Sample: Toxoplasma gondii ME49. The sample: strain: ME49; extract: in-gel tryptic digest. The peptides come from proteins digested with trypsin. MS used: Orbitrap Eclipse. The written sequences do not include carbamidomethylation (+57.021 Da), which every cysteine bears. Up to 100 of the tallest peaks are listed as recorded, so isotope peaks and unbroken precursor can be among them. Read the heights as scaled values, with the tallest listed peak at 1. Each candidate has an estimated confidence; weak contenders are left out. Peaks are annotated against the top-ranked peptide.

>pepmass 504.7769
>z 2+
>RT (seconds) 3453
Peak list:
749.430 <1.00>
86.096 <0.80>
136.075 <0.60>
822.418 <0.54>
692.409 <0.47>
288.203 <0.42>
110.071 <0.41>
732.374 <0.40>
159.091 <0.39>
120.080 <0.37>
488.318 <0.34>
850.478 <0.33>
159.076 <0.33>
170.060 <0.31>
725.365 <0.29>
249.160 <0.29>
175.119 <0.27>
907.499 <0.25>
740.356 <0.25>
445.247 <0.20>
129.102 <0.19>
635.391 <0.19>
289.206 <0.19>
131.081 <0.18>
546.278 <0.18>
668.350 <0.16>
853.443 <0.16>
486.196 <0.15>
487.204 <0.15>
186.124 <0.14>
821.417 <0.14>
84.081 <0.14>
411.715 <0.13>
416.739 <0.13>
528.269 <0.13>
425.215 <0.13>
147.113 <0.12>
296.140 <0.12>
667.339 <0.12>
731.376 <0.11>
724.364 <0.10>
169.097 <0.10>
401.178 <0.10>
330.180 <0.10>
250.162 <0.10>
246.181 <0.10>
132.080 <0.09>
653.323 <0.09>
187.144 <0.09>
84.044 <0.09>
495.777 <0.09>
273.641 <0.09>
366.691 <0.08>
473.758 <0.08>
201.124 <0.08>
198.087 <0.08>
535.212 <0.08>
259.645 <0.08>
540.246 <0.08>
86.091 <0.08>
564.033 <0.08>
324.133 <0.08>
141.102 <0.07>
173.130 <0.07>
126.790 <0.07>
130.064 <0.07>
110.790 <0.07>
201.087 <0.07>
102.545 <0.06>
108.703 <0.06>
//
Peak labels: 86.096 = imm. L/I, 120.080 = imm. F, 131.081 = a2, 159.076 = b2, 173.130 = int(SL-CO), 175.119 = y1, 201.124 = int(SL), 288.203 = y2, 289.206 = y2 13C, 416.739 = y8-H2O++, 445.247 = y9-H2O++, 488.318 = y4, 495.777 = precursor-H2O++, 635.391 = y5, 692.409 = y6, 749.430 = y7, 850.478 = y8, 907.499 = y9
Peptide call: TGTGGFSLLR (very strong, 99%)
Modifications: none
Formula: C44H73N13O14
Calculated monoisotopic mass: 1007.5400 Da
Precursor error: -0.7 ppm
Matched intensity: 42%
Backbone bonds with an ion: 8 of 9
Order taken from the database: S7-L8